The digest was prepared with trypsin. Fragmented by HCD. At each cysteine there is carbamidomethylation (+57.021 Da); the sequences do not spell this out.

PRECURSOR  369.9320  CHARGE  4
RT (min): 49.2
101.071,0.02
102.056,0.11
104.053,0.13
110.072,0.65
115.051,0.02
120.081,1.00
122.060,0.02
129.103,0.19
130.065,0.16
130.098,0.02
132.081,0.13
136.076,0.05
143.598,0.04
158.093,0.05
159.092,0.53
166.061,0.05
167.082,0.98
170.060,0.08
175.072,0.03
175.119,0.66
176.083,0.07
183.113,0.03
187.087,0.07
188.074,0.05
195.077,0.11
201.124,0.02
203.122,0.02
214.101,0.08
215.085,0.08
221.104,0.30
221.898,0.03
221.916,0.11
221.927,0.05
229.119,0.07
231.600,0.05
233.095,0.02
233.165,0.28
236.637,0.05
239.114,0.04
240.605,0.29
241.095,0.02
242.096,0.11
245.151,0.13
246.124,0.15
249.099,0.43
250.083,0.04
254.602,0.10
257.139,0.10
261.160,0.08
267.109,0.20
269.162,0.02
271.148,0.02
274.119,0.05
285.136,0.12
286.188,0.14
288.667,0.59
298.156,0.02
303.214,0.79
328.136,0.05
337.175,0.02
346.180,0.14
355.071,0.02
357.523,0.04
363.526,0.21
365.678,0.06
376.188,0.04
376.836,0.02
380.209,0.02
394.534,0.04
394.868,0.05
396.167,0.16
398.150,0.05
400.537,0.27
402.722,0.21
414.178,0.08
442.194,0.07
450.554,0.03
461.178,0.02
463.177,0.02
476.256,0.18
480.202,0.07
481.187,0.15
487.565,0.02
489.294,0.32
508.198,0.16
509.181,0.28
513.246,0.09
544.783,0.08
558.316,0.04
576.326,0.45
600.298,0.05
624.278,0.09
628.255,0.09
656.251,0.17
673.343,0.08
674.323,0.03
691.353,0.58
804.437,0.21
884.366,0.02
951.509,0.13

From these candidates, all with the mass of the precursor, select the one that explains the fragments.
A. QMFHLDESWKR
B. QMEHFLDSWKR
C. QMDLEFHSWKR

Answer: B

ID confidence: high
Interpreted peaks:
175.119 y1
303.214 y2
489.294 y3
245.151 y3 2+
576.326 y4
288.667 y4 2+
691.353 y5
346.180 y5 2+
804.437 y6
402.722 y6 2+
951.509 y7
476.256 y7 2+
544.783 y8 2+
363.526 y8 3+
158.093 y1-NH3
286.188 y2-NH3
143.598 y2-NH3 2+
236.637 y3-NH3 2+
558.316 y4-H2O
673.343 y5-H2O
674.323 y5-NH3
337.175 y5-H2O 2+
600.298 y9-H2O 2+
242.096 b2-H2O
508.198 b4-H2O
509.181 b4-NH3
254.602 b4-H2O 2+
656.251 b5-NH3
328.136 b5-H2O 2+
884.366 b7-NH3
442.194 b7-H2O 2+
101.071 a1
365.678 p-NH3 4+
201.124 int(LD-CO)
229.119 int(LD)
233.165 int(FL-CO)
239.114 int(EH-CO)
246.124 int(SW-CO)
249.099 int(EH-H2O)
257.139 int(HF-CO)
261.160 int(FL)
267.109 int(EH)
274.119 int(SW)
285.136 int(HF)
376.188 int(FLD)
396.167 int(EHF-H2O)
398.150 int(MEH)
414.178 int(EHF)
513.246 int(HFLD)
102.056 imm E
104.053 imm M
110.072 imm H
120.081 imm F
159.092 imm W